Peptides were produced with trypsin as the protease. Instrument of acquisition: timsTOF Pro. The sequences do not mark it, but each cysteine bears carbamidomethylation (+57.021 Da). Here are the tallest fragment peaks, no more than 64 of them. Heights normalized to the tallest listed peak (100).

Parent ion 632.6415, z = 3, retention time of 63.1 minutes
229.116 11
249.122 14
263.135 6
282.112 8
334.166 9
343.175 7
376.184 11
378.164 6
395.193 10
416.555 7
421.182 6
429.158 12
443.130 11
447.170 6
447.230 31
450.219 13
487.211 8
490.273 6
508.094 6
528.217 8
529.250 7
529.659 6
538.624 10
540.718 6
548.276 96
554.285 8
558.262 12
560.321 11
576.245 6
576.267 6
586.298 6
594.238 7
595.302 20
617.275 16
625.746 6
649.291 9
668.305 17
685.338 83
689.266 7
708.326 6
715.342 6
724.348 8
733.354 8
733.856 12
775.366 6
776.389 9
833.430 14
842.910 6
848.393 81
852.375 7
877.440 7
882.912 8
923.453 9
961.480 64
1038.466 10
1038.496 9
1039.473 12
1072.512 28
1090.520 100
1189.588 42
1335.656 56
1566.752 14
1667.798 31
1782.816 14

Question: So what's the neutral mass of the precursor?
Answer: The calculation (m/z − 1.00728) × 3 returns 1894.903 Da.

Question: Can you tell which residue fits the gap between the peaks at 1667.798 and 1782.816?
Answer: The residue mass of aspartate (D) is 115.027, which matches the gap of 115.018.

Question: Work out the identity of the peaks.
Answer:
1090.520	y9+
548.276	y5+
685.338	y6+
848.393	y7+
961.480	y8+
1189.588	y10+
1667.798	y14+
447.230	y4+
1072.512	y9-H2O+
595.302	y10++
668.305	y6-NH3+
1566.752	y13+
1782.816	y15+
733.856	y12++ M+1
229.116	b2+
376.184	int EFV
334.166	y6-H2O++
724.348	y12-H2O++
882.912	y15-H2O++
733.354	y12++
343.175	y6++
775.366	y13-NH3++
447.170	int DTTE
378.164	int TEF
586.298	y10-H2O++

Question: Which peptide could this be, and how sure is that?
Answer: LDTTEFVELYHTSGQR 99%